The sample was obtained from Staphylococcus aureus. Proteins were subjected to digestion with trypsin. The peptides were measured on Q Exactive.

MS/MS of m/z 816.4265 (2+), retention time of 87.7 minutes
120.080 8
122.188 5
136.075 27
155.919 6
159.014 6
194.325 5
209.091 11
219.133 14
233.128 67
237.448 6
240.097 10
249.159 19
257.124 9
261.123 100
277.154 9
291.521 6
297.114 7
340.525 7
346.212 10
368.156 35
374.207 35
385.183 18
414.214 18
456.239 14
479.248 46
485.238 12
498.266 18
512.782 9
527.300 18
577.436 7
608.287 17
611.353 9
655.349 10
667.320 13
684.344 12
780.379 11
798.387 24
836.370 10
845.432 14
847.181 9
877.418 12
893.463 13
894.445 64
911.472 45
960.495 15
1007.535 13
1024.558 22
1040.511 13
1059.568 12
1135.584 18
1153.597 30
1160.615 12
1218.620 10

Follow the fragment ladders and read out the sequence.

Neutral precursor mass: 1630.838 Da, from m/z 816.4265 at charge 2+.

Stepping through the y ions from the C-terminus, beginning from water plus a proton (19.018):
y2 219.133: +200.115 = possibly L/I + S, or T + V
y4 479.248: +260.115 = possibly L/I + M(+15.99), or P + Y
y5 608.287: +129.039 = E
Interval from the last y ion to the full peptide (MH+): 1023.56 = a gap of unknown composition

b series, read from the N-terminus, starting from a proton (1.007):
b2 257.124: +256.117 = perhaps Q + Q
b3 385.183: +128.059 = Q
b4 498.266: +113.083 = L/I
b5 684.344: +186.078 = W
b6 798.387: +114.043 = N
b7 911.472: +113.085 = L/I
b8 1024.558: +113.086 = L/I
b9 1153.597: +129.039 = E

What the steps support is <256.117>QLWNLLE<260.115><200.115>; they leave the rest open. I and L are not distinguished.

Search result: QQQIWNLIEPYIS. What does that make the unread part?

256.117 Da is QQ, whose residues add up to 256.117.
260.115 Da is PY, whose residues add up to 260.116.
200.115 Da is IS, whose residues add up to 200.116.
Its calculated mass is 1630.836 Da, and the precursor gives 1630.838.

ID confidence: 0.99
Ions assigned: 219.13 is y2, 479.25 is y4, 608.29 is y5, 257.12 is b2, 385.18 is b3, 498.27 is b4, 684.34 is b5, 798.39 is b6, 911.47 is b7, 1024.56 is b8, 1153.60 is b9, 240.10 is b2-NH3, 368.16 is b3-NH3, 667.32 is b5-NH3, 780.38 is b6-H2O, 893.46 is b7-H2O, 894.45 is b7-NH3, 1007.54 is b8-NH3, 1135.58 is b9-H2O, 233.13 is int PY-CO, 249.16 is int YI-CO, 261.12 is int PY, 277.15 is int YI, 374.21 is int PYI, 414.21 is int IWN, 527.30 is int IWNL, 136.08 is imm(Y)